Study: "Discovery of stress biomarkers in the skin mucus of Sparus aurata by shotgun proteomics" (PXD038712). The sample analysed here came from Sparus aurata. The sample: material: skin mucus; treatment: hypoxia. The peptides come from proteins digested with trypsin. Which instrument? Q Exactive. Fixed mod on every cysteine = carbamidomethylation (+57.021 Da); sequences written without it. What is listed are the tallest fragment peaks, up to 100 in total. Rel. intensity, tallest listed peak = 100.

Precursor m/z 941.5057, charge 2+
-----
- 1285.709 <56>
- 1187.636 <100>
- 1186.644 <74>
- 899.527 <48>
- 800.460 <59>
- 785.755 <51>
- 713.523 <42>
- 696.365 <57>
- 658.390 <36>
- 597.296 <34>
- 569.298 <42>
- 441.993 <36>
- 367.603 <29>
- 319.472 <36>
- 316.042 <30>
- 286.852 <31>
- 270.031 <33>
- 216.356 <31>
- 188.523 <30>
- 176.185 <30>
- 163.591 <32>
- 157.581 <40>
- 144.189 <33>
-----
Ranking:
  ALSTSHVDTAVAAPSSVLR (90%)
PTMs: none
Explained intensity: 37%
Backbone bonds with an ion: 5 of 18
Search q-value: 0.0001
Source protein: Polypyrimidine tract-binding protein 1 (PTBP1, A0A671UKX6)
Protein positions: 192-210
Protein's organism: Sparus aurata
Neutral mass: 1880.997 Da
Stretches of unproven order: A1-H6, D8-A10, P14-R19
Ion assignments:
| m/z | ion |
|---|---|
| 597.296 | b6 |
| 658.390 | y6 |
| 696.365 | b7 |
| 800.460 | y8 |
| 899.527 | y9 |
| 1186.644 | y12 |
| 1285.709 | y13 |